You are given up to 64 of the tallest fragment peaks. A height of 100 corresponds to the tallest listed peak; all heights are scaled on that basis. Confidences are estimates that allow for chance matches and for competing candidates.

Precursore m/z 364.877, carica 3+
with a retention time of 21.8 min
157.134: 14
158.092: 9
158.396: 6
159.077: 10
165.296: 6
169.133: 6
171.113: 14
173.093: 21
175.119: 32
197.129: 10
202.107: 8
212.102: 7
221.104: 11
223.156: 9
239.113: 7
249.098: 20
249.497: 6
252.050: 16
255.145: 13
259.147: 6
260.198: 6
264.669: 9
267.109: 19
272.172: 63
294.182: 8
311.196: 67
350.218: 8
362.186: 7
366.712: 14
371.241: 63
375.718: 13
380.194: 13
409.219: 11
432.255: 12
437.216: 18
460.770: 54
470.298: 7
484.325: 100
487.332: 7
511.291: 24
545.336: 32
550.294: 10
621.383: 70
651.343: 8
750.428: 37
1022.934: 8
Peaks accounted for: 484.33 y4; 621.38 y5; 311.20 y5²⁺; 272.17 y2; 371.24 y3; 460.77 y8²⁺; 750.43 y6; 175.12 y1; 511.29 y9²⁺; 173.09 b2; 249.10 EH-H2O internal; 267.11 EH internal; 437.22 GLEH internal; 366.71 y6-H2O²⁺; 171.11 GL internal; 255.15 y2-NH3; 375.72 y6²⁺; 380.19 LEH internal; 432.26 y7²⁺; 197.13 VP internal; 159.08 TG internal; 158.09 y1-NH3; 350.22 HIV internal; 239.11 EH-CO internal; 212.10 b3-H2O; 169.13 VP-CO internal
Best candidate: ATGLEHIVPR
Confidence in the match: almost certain, 99%
Modified residues: none
Monoisotopic mass: 1091.6087 Da
Share of listed intensity explained: 79%
Bonds covered: 9 of 9
Source protein: Xyloglucan galactosyltransferase KATAMARI1 homolog (LOC104234059, A0A1U7X133)
Location: 107-116
Precursor neutral mass: 1091.609 Da

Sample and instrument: Taxonomy: Nicotiana benthamiana. The sample: material: leaf; treatment: biotin labelling; extract: streptavidin enrichment of biotinylated proteins. The digest was prepared with trypsin. Precursors were fragmented using HCD; instrument: Q Exactive.